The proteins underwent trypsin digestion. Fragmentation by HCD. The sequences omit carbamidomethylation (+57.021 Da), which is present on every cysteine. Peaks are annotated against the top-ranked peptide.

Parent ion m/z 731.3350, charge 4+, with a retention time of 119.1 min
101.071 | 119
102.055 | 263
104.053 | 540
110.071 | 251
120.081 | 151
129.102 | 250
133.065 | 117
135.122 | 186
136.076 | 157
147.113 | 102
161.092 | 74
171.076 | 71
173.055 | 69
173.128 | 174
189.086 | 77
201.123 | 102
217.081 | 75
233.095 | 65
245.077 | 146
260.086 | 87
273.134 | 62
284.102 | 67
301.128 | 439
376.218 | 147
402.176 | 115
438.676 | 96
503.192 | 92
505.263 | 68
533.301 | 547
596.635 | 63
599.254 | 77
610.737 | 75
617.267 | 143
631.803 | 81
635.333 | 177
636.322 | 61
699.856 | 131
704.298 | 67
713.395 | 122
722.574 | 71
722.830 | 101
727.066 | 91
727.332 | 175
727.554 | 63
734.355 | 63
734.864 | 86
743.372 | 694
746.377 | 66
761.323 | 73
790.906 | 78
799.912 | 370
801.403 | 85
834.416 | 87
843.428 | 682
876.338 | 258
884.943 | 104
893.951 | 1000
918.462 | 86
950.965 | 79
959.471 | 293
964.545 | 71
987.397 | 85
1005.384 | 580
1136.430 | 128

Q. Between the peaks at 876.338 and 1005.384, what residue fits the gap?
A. A difference of 129.046 is observed; it matches glutamate (E), residue mass 129.043.

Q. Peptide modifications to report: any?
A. None.

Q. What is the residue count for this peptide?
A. Peptide length = 25 residues.

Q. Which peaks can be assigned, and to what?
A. [(147.113, "y_1"), (376.218, "y_3"), (505.263, "y_4"), (635.333, "y_10²⁺"), (699.856, "y_11²⁺"), (743.372, "y_12²⁺"), (799.912, "y_13²⁺"), (843.428, "y_14²⁺"), (893.951, "y_15²⁺"), (959.471, "y_16²⁺"), (301.128, "b_2"), (402.176, "b_3"), (617.267, "b_5"), (704.298, "b_6"), (761.323, "b_7"), (876.338, "b_8"), (438.676, "b_8²⁺"), (1005.384, "b_9"), (503.192, "b_9²⁺"), (1136.430, "b_10"), (129.102, "y_1-H2O"), (746.377, "y_6-H2O"), (734.864, "y_12-NH3²⁺"), (790.906, "y_13-H2O²⁺"), (834.416, "y_14-H2O²⁺"), (884.943, "y_15-H2O²⁺"), (950.965, "y_16-NH3²⁺"), (599.254, "b_5-H2O"), (273.134, "a_2"), (161.092, "int(TS-CO)"), (171.076, "int(TS-H2O)"), (173.055, "int(GD)"), (173.128, "int(SL-CO)"), (189.086, "int(TS)"), (201.123, "int(SL)"), (217.081, "int(SE)"), (233.095, "int(MT)"), (245.077, "int(DE)"), (260.086, "int(SGD)"), (101.071, "imm. Q"), (102.055, "imm. E"), (104.053, "imm. M"), (110.071, "imm. H"), (136.076, "imm. Y")]

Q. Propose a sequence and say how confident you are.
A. YHTSQSGDEMTSLSEYVSRMKETQK [near certain]